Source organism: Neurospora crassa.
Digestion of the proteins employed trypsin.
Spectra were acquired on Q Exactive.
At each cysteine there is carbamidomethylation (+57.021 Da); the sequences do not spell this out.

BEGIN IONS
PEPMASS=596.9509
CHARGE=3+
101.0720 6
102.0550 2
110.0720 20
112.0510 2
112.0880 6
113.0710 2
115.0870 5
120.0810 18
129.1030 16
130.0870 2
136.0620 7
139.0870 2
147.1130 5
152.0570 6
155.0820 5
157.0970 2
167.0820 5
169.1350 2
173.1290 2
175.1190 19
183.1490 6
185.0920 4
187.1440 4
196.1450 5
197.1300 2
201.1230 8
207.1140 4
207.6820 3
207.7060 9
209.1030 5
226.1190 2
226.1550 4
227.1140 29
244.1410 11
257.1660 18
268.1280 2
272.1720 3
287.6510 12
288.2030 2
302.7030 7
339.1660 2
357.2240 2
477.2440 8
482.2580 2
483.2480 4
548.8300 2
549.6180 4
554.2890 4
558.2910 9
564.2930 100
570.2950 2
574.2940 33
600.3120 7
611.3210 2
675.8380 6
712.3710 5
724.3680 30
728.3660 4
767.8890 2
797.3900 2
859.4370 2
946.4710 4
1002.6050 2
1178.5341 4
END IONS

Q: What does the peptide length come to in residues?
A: 15 residues long.

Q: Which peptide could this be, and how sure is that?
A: SRPSTAQSFTDRLS(ph)R (confidence 95%)

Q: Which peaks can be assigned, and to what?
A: imm(Q) = 101.0720; imm(R-NH3) = 112.0880; imm(F) = 120.0810; internal-PS-CO = 157.0970; internal-PS-H2O = 167.0820; y1+ = 175.1190; internal-PS = 185.0920; b2-NH3+ = 227.1140; b2+ = 244.1410; y4-H3PO4++ = 257.1660; y3-H3PO4+ = 357.2240; y8-H3PO4++ = 482.2580; prec-H3PO4+++ = 564.2930; b6+ = 600.3120; y12-H3PO4++ = 675.8380; b13++ = 724.3680; b7+ = 728.3660; b8-H2O+ = 797.3900; b11+ = 1178.5341

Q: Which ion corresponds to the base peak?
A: Ion: prec-H3PO4+++. m/z: 564.2930. Corresponds to the whole peptide after loss of phosphoric acid.

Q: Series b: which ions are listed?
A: b2, b6, b7, b11 and b13.